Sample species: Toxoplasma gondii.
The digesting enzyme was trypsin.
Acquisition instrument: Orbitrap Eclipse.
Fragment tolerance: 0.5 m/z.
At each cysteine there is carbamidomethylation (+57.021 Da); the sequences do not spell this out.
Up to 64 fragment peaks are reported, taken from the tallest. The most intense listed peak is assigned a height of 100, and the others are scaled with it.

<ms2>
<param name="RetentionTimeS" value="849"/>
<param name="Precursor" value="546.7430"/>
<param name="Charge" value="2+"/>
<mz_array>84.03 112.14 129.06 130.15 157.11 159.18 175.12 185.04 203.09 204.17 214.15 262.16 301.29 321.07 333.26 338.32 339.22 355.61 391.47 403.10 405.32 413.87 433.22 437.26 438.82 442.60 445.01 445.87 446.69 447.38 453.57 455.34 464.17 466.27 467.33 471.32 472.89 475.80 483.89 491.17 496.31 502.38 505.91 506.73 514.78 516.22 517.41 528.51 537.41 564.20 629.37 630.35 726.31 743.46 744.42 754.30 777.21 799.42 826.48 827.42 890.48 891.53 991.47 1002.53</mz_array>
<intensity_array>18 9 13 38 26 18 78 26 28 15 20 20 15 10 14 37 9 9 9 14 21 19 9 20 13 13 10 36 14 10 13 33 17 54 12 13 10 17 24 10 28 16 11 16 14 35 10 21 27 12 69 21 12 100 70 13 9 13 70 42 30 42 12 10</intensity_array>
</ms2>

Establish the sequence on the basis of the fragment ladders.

At charge 2+, a precursor m/z of 546.7430 gives a neutral mass of 1091.471 Da.

The y ions, taken from the C-terminus, build up from water plus a proton (19.018):
y2 338.32: +319.30 = possibly R + Y
y3 466.27: +127.95 = K/Q
y4 629.37: +163.10 = Y
y5 743.46: +114.09 = N
y6 890.48: +147.02 = tentatively F, or M(+15.99)
y7 991.47: +100.99 = T
Whole peptide (MH+) minus the last y ion: 101.01 = T

The b series is read from the N-terminus and starts from a proton (1.007):
b2 203.09: +202.08 = possibly A + M, or D + S, or T + T
b4 464.17: +261.08 = possibly C(+57.02) + T, or F + N, or M(+15.99) + N

Reading, N- to C-terminus: TT[147.02 Da]NY(K/Q)[319.30 Da] (unresolved stretches are given as masses).

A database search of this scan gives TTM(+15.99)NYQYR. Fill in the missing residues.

147.02: M(+15.99), 147.035 by calculation
319.30: YR, 319.164 by calculation
Whole peptide: calculated 1091.471 Da, measured 1091.471.

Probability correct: 99%
Identified fragments: y1-H2O at 157.11; y1 or a2 at 175.12; b2-H2O at 185.04; b2 at 203.09; y2 at 338.32; y6^2+ at 445.87; b4 at 464.17; y3 at 466.27; y3 M+1 at 467.33; y7^2+ at 496.31; y4 at 629.37; y4 M+1 at 630.35; y5 at 743.46; y6 at 890.48; y7 at 991.47